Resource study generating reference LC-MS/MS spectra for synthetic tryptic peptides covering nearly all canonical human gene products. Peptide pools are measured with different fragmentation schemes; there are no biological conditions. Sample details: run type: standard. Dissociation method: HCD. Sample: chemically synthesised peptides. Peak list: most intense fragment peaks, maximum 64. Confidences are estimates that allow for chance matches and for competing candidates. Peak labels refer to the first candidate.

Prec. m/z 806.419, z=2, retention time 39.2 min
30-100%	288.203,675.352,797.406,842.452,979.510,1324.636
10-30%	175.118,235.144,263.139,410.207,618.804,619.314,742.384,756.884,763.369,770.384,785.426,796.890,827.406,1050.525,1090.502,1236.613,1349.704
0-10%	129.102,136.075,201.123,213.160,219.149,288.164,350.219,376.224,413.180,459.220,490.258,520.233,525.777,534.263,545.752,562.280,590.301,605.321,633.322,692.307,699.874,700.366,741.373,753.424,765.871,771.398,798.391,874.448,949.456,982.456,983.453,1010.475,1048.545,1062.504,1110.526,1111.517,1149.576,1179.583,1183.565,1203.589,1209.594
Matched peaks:
  288.203 y(2)
  1324.636 b(12)
  842.452 y(7)
  675.352 y(12)++
  797.406 p-H2O++
  979.510 y(8)
  770.384 b(7)
  756.884 y(13)++
  263.139 b(2)
  785.426 y(6)
  1236.613 y(11)
  618.804 y(11)++
  235.144 a(2)
  827.406 b(8)
  175.118 y(1)
  742.384 a(7)
  1349.704 y(12)
  1209.594 b(11)
  490.258 y(8)++
  1179.583 y(10)
  136.075 imm. Y
  376.224 b(3)
  1110.526 b(10)
  525.777 y(9)++
  633.322 b(6)
  590.301 y(10)++
  562.280 b(5)
Putative IDs:
- VYLGEAHGPWVDLR | 99%
PTMs: none
Chemical formula: C75H110N20O20
Monoisotopic mass: 1610.8205 Da
Share of listed intensity explained: 67%
Backbone bonds with an ion: 12 of 13
Measured neutral mass: 1610.823 Da
Order taken from the database: P9-W10